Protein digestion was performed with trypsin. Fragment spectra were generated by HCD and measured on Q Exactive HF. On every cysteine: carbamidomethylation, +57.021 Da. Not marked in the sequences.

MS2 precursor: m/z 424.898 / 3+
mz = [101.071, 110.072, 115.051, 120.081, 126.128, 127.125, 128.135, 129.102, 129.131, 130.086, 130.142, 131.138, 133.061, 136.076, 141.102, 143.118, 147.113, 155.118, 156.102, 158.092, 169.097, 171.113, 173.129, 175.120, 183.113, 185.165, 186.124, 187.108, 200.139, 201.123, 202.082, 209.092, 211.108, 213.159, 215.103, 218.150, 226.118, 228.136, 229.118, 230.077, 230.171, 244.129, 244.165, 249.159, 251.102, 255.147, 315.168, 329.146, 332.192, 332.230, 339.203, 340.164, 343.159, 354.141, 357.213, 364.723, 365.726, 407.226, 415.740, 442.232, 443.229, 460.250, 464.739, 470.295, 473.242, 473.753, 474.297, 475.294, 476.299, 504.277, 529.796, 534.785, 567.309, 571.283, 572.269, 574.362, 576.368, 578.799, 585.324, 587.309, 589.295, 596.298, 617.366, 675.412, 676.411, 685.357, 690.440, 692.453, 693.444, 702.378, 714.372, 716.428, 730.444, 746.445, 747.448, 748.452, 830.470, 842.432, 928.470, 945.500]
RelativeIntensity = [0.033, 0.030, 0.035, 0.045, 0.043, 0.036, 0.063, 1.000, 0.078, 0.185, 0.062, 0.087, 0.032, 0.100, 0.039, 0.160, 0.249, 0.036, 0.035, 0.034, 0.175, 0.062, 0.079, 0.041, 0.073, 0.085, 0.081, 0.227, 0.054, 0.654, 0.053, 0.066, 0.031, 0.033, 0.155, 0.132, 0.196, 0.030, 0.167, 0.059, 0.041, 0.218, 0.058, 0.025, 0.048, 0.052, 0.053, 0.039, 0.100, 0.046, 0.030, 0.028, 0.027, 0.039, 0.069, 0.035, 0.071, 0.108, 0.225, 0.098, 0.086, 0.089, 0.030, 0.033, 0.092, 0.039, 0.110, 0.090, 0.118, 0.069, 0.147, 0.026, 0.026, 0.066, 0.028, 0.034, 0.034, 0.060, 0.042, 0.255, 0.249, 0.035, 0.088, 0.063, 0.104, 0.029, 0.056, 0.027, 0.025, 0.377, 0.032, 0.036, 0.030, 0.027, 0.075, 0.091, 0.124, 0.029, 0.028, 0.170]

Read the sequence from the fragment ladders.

The uncharged mass of the precursor at m/z 424.898 (3+) is 1271.672 Da.

y series (read from the C-terminus; start 19.018, water plus a proton):
y1 147.113: +128.095 = K
y2 218.150: +71.037 = A
y3 332.192: +114.042 = N
y4 460.250: +128.058 = Q
y5 589.295: +129.045 = E
y6 702.378: +113.083 = L/I
y7 830.470: +128.092 = K
y8 945.500: +115.030 = D
MH+ minus the last y ion: 327.18 = an unresolved gap

Reading, N- to C-terminus: {327.18}DKLEQNAK (unresolved stretches are given as masses). Mass does not tell L from I, so L stands for either.

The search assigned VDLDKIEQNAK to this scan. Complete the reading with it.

327.18 Da is VDL, whose residues add up to 327.179.
Its calculated mass is 1271.672 Da, and the precursor gives 1271.672.

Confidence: 99%
Fragment matches: imm. Q 101.071, y1-H2O 129.102, y1-NH3 130.086, y1 147.113, a2 187.108, y2-H2O 200.139, y2-NH3 201.123, b2 215.103, y2 218.150, int(DL) 229.118, int(DK) 244.129, y3-NH3 315.168, y3 332.192, int(LDK) 357.213, y7^2 415.740, y4-NH3 443.229, y4 460.250, y8-NH3^2 464.739, int(LDKI) 470.295, y9^2 529.796, y5-H2O 571.283, y5-NH3 572.269, y10-NH3^2 578.799, y10^2 587.309, y5 589.295, y6-NH3 685.357, y6 702.378, y7 830.470, y8-NH3 928.470, y8 945.500